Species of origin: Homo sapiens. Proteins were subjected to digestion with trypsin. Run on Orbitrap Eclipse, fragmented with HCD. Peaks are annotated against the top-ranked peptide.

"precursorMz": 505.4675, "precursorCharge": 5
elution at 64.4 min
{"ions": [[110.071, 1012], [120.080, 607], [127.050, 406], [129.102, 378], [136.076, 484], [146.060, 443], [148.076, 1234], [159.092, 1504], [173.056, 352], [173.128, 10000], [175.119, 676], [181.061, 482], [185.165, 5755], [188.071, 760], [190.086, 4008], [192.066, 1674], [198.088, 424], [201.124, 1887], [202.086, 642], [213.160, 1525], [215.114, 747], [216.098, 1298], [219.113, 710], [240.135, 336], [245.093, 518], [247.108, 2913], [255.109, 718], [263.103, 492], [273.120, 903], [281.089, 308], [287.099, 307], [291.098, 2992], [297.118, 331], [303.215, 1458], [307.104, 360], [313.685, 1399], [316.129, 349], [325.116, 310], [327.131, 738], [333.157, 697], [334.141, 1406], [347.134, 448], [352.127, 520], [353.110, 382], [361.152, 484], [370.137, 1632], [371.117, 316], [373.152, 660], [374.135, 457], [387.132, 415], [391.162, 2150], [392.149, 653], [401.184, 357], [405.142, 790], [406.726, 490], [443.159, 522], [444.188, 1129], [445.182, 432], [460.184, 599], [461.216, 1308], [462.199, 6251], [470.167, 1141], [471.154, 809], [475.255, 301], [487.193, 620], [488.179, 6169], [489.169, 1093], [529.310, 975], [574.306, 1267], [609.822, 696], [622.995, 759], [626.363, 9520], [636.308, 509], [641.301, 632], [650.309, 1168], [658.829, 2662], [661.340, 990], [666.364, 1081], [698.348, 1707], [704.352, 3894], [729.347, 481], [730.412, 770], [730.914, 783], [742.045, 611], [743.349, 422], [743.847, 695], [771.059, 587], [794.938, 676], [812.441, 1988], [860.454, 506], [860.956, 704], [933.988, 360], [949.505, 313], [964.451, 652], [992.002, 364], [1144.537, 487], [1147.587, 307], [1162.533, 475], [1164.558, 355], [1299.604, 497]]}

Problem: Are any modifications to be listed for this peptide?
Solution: No, there is none to report.

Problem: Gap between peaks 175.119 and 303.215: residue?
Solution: The spacing of 128.096 matches lysine (K), whose residue mass is 128.095.

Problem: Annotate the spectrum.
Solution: 175.119 is y1 +R, 303.215 is y2 +K, 529.310 is y4 +PE, 626.363 is y5 +P, 313.685 is y5^2, 812.441 is y6 +W, 406.726 is y6^2, 949.505 is y7 +H, 475.255 is y7^2, 574.306 is y9^2 +PT, 609.822 is y10^2 +A, 666.364 is y11^2 +L, 730.412 is y12^2 +K, 794.938 is y13^2 +E, 860.454 is y14^2 +M, 933.988 is y15^2 +F, 622.995 is y15^3, 661.340 is y16^3 +D, 704.352 is y17^3 +E, 742.045 is y18^3 +L, 771.059 is y19^3 +S, 213.160 is b2 +VI, 185.165 is a2, 374.135 is int EDF-H2O, 392.149 is int EDF, 110.071 is Imm-H, 120.080 is Imm-F, 159.092 is Imm-W, 730.914 is y12^2 13C, 860.956 is y14^2 13C

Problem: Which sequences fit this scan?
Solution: VISLEDFMEKLAPTHWPPEKR 99%

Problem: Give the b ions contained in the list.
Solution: b2.

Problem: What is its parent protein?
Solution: GDP-fucose protein O-fucosyltransferase 1 (POFUT1, Q9H488), residues 102 to 122.

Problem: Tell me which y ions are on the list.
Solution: y1, y2, y4, y5, y6, y7, y9, y10, y11, y12, y13, y14, y15, y16, y17, y18 and y19.